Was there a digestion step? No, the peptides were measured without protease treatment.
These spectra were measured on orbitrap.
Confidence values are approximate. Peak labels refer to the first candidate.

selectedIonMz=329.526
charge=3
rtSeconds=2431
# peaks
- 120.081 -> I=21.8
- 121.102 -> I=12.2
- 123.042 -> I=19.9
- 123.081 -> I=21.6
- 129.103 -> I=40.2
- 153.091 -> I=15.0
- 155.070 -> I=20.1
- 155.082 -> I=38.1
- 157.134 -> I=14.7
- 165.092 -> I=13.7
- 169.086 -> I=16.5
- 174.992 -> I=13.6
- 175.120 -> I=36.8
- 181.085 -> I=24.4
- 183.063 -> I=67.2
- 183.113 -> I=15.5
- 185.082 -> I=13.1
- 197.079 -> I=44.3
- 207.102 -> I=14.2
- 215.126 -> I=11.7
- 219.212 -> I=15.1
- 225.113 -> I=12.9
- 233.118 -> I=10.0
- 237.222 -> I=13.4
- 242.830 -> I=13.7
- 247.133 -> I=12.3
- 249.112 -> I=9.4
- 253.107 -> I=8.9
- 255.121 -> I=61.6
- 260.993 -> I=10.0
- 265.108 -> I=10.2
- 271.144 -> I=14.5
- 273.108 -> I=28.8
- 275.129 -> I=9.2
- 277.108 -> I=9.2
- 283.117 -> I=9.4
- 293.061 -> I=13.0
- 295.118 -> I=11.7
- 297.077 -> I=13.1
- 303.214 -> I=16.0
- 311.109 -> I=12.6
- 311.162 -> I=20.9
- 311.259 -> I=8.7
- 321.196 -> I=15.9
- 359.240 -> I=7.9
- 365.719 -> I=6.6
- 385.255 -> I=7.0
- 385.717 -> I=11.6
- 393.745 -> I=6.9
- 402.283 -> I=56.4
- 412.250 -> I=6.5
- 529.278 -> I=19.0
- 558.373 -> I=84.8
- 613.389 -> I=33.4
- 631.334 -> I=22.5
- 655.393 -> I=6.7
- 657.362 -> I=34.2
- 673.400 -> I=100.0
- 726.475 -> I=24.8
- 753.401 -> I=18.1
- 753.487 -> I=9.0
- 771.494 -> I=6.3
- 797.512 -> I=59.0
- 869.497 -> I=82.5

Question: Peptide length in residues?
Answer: Its length is 9 residues.

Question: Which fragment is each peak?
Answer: 175.120 y1 +R; 303.214 y2 +K; 402.283 y3 +V; 558.373 y5 +GV; 673.400 y6 +D; 393.745 y7++ +L; 385.255 y3-NH3; 655.393 y6-H2O

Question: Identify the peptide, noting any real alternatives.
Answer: EALDGVVKR (confidence 99%)

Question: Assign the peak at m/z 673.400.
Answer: m/z 673.400 corresponds to y6, i.e. the last 6 residues (DGVVKR), charge 1+.

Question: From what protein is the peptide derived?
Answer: 4'-phosphopantetheine phosphatase (PANK4, Q9NVE7), residues 454 to 462.

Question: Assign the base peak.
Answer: Peak m/z 673.400 -> y6: the last 6 residues (DGVVKR), charge 1+.